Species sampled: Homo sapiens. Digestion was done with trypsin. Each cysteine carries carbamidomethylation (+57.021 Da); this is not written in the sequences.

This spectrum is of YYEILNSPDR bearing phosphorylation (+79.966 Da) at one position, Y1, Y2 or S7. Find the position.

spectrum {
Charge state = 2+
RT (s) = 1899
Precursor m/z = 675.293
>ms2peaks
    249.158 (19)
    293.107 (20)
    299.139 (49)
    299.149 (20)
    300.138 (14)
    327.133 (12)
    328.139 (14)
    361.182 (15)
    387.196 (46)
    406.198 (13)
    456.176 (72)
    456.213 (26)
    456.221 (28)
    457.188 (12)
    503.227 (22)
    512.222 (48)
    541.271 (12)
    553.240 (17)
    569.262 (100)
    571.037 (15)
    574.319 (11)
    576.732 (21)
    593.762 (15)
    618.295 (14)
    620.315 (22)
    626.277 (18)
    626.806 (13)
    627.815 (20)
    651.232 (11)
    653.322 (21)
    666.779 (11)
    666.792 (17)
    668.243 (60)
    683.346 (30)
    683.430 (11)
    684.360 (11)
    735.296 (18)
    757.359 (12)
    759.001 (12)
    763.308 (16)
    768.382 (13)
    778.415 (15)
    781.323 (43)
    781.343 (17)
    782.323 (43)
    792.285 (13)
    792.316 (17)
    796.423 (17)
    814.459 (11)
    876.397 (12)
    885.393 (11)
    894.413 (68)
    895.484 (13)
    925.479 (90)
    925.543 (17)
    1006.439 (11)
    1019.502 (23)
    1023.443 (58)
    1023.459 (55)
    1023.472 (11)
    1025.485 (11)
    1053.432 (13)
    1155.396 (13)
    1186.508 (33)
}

YYEILNS(ph)PDR, with S7 as the site. What is seen for b3 at 456.176, b4 at 569.262 and y7 at 894.413 fits S7 and does not fit Y2. Placement on S7 fits b3 at 456.176, b4 at 569.262 and y7 at 894.413; placement on Y1 does not.

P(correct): 99%
Assigned peaks:
a2 299.139
b2 327.133
y3 387.196
int(YEI) 406.198
b3 456.176
y4-H3PO4 456.221
y8-H2O++ 503.227
y8++ 512.222
b4 569.262
y9++ 593.762
p-NH3++ 666.779
y5 668.243
y6-H3PO4 683.346
y6-H2O 763.308
y6 781.323
y6 iso1 782.323
y7-H3PO4 796.423
y7-H2O 876.397
y7 894.413
y8-H3PO4 925.479
y8-NH3 1006.439
y8 1023.443
y9 1186.508